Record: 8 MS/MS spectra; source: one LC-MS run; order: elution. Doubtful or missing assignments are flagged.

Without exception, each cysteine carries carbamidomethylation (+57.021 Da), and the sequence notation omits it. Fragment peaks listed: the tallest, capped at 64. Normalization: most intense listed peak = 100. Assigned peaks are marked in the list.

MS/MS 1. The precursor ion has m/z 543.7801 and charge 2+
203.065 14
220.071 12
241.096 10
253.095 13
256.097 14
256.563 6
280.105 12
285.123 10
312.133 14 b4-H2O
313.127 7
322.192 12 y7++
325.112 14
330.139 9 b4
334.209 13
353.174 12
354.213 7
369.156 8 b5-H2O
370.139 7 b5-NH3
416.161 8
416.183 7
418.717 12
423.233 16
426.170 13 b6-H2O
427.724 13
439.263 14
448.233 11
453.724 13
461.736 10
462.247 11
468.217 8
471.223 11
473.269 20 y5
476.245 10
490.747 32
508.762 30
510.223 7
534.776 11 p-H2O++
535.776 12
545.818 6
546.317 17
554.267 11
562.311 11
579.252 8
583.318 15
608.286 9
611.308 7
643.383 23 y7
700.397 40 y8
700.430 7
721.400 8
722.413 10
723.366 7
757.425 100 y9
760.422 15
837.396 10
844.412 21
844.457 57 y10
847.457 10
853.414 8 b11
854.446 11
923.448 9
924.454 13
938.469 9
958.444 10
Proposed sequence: AGNSGGVAT[Dehydrated]GVSK
How sure: about even
Lower-ranked matches: AGNSGGVATGVS[Dehydrated]K (less likely)

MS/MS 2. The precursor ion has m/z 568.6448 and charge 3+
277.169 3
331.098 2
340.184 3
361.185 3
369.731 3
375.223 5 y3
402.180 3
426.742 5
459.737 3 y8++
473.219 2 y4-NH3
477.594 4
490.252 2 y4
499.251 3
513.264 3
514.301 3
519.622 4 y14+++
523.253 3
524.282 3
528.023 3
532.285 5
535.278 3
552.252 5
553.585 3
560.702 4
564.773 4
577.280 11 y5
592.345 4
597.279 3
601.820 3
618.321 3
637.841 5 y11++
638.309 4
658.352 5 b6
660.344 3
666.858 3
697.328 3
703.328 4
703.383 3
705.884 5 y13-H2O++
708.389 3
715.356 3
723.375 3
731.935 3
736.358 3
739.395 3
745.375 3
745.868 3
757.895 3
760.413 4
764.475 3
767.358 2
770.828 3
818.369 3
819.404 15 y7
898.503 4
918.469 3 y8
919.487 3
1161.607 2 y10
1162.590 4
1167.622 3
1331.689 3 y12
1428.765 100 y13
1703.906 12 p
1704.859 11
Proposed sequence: FKPGIDKVEISDLDK
How sure: almost certain
Chemical formula: C77H126N18O25
Intensity explained: 52%
Cleavage: one end was not made by the enzyme

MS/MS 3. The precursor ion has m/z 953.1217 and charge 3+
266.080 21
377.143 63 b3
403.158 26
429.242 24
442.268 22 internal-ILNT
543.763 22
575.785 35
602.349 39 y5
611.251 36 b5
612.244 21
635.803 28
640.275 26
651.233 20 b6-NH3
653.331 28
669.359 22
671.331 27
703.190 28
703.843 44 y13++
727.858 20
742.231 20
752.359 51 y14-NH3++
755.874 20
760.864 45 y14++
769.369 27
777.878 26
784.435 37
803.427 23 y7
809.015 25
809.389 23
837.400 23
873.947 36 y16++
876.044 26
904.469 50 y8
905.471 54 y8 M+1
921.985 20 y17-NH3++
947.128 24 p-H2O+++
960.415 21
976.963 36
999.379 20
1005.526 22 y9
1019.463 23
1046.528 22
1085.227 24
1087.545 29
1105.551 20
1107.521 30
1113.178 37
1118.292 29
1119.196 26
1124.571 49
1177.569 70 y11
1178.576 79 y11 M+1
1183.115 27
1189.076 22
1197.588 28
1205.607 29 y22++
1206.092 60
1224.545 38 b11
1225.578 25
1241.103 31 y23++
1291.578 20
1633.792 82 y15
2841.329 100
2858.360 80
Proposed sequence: FDNAYGTNDLILNTQGN[Deamidated]TTSNNEVLK
How sure: highly likely
Chemical formula: C121H189N33O47
Intensity explained: 41%

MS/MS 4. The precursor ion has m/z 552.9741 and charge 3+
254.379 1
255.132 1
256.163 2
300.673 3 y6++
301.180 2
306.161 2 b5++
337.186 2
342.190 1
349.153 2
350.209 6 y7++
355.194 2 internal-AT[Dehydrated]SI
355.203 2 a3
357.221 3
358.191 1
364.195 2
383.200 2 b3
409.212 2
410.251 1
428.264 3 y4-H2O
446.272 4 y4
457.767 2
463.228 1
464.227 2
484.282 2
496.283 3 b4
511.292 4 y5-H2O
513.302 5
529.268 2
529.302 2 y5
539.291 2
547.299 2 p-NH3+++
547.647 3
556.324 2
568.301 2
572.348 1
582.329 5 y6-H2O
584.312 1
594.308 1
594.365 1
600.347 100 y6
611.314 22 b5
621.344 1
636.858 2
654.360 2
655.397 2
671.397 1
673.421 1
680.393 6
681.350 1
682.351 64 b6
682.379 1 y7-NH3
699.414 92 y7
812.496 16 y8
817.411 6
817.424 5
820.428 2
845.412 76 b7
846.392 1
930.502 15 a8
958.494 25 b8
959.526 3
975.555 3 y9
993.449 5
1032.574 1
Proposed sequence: RPELDAYLVAT[Dehydrated]SIAR
How sure: more likely than not
Lower-ranked matches: RPELDAYLVATS[Dehydrated]IAR (less likely)

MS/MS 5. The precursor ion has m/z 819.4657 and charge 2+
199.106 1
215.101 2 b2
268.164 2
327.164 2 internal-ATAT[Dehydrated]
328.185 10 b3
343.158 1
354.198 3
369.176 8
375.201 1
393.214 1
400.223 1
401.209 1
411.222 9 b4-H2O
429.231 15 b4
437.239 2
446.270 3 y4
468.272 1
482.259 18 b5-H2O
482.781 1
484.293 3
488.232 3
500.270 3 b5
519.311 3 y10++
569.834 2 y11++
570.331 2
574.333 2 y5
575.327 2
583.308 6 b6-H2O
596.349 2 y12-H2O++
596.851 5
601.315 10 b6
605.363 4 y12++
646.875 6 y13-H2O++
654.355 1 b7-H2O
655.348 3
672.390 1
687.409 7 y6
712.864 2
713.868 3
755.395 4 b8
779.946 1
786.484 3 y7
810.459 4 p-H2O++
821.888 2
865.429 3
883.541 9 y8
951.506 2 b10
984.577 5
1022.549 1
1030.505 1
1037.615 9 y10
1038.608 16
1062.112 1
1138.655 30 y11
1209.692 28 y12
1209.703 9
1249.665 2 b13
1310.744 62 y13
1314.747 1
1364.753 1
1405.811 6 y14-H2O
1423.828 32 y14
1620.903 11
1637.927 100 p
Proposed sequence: DVITATAT[Dehydrated]PVLQGITR
How sure: about even
Lower-ranked matches: DVITAT[Dehydrated]ATPVLQGITR (less likely)

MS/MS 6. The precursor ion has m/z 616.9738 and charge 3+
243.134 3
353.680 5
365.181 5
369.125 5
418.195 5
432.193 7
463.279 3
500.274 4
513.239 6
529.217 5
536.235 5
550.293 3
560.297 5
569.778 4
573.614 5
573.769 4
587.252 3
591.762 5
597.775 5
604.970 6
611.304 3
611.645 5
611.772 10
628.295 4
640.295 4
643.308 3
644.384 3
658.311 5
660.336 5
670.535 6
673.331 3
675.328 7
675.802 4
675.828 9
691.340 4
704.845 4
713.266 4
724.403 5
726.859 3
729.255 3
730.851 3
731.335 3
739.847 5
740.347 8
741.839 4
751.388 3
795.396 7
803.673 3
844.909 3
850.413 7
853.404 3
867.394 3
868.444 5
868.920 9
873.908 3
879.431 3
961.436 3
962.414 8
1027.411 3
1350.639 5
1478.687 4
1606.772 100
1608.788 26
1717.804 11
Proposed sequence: unidentified

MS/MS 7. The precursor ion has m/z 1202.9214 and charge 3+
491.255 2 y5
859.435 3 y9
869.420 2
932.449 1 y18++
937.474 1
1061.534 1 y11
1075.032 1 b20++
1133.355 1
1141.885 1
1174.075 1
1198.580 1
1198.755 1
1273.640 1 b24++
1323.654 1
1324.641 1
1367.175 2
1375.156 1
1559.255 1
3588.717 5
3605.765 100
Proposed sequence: GKPFGTTALVSMSGYVFELYN[Deamidated]NPATTGPDVTTGGR
How sure: less likely
Lower-ranked matches: GKPFGTTALVSMSGYVFELYNN[Deamidated]PATTGPDVTTGGR (less likely); GKPFGTTALVSMSGYVFELYNNPATTGPDVTTGGR at M+1 (less likely)

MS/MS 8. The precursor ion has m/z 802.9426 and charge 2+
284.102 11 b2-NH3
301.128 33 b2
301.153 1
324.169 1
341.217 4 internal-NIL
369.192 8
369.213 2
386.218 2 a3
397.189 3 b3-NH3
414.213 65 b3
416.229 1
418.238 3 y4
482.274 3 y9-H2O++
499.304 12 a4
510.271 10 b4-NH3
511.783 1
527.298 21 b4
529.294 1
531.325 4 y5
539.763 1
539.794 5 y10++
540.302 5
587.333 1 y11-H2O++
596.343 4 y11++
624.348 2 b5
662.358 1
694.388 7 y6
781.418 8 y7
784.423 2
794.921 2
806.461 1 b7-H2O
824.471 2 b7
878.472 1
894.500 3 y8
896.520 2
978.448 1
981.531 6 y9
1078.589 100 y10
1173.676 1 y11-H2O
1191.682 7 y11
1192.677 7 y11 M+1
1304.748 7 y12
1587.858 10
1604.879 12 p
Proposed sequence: WNILPSLSYIGVSR
How sure: almost certain
Chemical formula: C75H117N19O20
Intensity explained: 89%
Cleavage: one end was not made by the enzyme

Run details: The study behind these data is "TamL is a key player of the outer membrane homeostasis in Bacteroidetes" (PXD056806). Sampled organism(s): Flavobacterium johnsoniae. Sample details: medium: CYE medium. Enzyme: trypsin. The measurements were made on timsTOF Pro.